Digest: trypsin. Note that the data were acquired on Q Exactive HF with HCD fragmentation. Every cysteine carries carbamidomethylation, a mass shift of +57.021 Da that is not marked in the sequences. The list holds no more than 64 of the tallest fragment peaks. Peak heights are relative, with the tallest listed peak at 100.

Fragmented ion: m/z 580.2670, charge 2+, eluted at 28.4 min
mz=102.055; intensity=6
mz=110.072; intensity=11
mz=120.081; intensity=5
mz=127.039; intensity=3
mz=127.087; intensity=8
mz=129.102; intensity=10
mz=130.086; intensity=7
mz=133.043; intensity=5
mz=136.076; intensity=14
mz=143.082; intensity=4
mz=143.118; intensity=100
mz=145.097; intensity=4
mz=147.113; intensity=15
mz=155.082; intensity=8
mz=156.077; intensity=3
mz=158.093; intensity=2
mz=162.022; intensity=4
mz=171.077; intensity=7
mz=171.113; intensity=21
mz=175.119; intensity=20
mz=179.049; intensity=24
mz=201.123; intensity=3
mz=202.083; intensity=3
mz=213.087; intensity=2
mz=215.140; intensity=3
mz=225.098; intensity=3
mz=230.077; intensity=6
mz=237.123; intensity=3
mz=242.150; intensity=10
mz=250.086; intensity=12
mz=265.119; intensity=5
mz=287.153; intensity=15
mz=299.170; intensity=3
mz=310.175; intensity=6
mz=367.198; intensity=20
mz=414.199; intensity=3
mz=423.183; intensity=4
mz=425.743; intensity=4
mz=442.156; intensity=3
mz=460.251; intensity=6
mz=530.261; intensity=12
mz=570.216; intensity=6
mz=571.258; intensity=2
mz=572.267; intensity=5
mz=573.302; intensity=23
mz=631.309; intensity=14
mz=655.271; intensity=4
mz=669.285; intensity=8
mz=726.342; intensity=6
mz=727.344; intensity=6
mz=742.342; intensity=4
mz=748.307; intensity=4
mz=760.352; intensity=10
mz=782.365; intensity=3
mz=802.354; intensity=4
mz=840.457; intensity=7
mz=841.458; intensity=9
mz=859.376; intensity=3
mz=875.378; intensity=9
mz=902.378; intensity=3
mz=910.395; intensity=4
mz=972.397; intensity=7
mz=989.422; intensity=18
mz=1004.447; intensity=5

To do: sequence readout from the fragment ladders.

The precursor, m/z 580.2670 with charge state 2+, has neutral mass 1158.519 Da.

y ions: C-terminus first, starting mass water plus a proton (19.018):
y1 147.113: +128.095 = K
y2 310.175: +163.062 = Y
y3 367.198: +57.023 = G
y4 530.261: +163.063 = Y
y5 631.309: +101.048 = T
y6 760.352: +129.043 = E
y7 875.378: +115.026 = D
y8 989.422: +114.044 = N
Remaining mass between the last y ion and MH+: 170.10 = possibly A + V, or G + L/I

Together the steps give <gap 170.10>NDETYGYK, with each open stretch written as its mass.

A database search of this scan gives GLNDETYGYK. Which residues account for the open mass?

- GL: calculated 170.106, observed 170.10
Its calculated mass is 1158.519 Da, and the precursor gives 1158.519.

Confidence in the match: very high, 99%
Fragment ions: 102.055 -> imm E, 129.102 -> y1-H2O, 130.086 -> y1-NH3, 136.076 -> imm Y, 143.118 -> a2, 147.113 -> y1, 171.113 -> b2, 202.083 -> int. ND-CO, 230.077 -> int. ND, 237.123 -> int. TY-CO, 265.119 -> int. TY, 310.175 -> y2, 367.198 -> y3, 530.261 -> y4, 571.258 -> precursor-H2O(2+), 631.309 -> y5, 742.342 -> y6-H2O, 760.352 -> y6, 875.378 -> y7, 972.397 -> y8-NH3, 989.422 -> y8